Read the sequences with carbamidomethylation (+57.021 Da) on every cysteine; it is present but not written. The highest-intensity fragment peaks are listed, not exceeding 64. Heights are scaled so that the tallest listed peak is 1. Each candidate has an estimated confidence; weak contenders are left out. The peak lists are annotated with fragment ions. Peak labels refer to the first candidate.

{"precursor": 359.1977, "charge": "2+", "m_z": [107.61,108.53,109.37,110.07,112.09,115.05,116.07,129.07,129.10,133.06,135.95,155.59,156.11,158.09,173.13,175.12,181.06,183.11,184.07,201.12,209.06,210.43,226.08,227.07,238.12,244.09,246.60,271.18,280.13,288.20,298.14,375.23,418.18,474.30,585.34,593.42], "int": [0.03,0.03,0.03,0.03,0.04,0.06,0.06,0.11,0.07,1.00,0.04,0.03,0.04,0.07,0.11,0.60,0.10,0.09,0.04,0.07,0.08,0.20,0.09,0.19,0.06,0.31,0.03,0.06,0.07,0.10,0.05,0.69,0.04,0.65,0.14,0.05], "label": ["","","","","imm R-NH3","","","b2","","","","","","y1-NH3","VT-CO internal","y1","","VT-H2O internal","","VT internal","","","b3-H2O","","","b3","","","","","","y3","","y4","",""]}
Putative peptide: AGDVVTR 80%
Neutral mass: 716.381 Da

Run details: The biological source of the sample is Cupriavidus necator H16. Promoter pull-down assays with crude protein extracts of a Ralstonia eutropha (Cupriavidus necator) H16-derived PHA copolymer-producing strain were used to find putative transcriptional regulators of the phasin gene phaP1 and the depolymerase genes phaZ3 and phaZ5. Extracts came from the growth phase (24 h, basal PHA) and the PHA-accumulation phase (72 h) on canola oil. Recorded for this sample: strain: Re2058/pCB113 (derived from H16); material: promoter pull-down eluate from crude protein extract; medium: mineral salts medium with canola oil and urea; treatment: promoter DNA pull-down. Cleavage enzyme: trypsin. Acquired on Q Exactive HF. The peak lists were processed by MaxQuant, which moves fragments of known charge to their 1+ m/z.